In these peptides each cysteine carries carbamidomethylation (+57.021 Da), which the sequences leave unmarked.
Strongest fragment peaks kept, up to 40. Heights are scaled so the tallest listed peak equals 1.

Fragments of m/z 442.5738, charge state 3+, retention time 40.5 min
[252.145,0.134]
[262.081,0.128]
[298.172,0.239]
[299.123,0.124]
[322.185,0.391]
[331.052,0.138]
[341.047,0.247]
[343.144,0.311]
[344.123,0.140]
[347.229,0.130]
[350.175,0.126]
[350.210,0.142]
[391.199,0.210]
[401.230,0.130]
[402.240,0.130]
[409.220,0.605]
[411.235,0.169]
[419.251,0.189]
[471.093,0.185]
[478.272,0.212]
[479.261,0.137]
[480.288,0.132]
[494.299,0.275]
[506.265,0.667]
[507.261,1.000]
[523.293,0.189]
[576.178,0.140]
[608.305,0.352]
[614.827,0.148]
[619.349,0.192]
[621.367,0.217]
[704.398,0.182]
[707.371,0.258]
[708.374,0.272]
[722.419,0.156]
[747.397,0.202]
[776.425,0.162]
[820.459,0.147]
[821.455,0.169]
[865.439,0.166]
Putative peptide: PSLAHLVTCLSK (very high, 99%)
Calculated mass: 1324.7173 Da; Intensity explained: 50%; Termini: one end was not made by the enzyme
Ion assignments: y4 at 507.261; b5 at 506.265; internal SLAH at 409.220; internal LAH at 322.185; y5 at 608.305; y6 at 707.371; b3 at 298.172; a5 at 478.272; b6 at 619.349; y11^2 at 614.827; y7 at 820.459; y8^2 at 479.261; y3 at 347.229; b8-H2O^2 at 401.230

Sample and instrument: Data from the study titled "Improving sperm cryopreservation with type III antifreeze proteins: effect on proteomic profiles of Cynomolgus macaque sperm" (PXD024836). Experimental condition: organism: Macaca fascicularis; material: sperm. The peptides come from proteins digested with trypsin. MS instrument: timsTOF Pro.